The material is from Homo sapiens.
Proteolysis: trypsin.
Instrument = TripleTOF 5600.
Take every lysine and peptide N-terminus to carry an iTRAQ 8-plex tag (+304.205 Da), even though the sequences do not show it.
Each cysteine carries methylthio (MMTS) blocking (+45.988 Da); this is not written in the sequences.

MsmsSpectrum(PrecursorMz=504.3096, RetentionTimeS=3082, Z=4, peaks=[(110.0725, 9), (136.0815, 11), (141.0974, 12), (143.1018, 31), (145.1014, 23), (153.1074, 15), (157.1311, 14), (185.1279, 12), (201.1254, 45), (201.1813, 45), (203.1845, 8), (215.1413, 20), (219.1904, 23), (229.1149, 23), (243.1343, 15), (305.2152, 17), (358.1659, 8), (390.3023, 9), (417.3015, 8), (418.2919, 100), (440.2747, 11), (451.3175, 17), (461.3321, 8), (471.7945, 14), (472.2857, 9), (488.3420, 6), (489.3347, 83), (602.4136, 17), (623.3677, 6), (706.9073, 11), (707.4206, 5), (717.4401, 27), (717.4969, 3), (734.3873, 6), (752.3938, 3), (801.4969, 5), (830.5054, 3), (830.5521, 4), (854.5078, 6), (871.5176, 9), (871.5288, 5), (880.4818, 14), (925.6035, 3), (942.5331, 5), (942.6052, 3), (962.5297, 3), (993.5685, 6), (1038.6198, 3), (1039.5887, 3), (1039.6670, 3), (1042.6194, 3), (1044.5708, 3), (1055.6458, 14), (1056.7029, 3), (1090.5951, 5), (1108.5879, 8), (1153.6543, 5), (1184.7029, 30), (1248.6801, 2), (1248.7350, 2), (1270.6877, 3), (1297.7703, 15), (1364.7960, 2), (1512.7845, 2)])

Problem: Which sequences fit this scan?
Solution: LALDIEIATYRK (99%)

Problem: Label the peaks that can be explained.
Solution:
185.1279 → internal-AL
243.1343 → internal-IE
390.3023 → a(1)
418.2919 → b(1)
451.3175 → y(1)
461.3321 → a(2)
471.7945 → y(5)^2
489.3347 → b(2)
602.4136 → b(3)
706.9073 → y(9)^2
717.4401 → b(4)
854.5078 → y(4)-17
871.5288 → y(4)
1038.6198 → y(6)-17
1055.6458 → y(6)
1184.7029 → y(7)
1297.7703 → y(8)

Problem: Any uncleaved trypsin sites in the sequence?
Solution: The chain stayed uncut after R11, which makes 1.

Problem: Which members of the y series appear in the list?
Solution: y1, y4, y5, y6, y7, y8 and y9.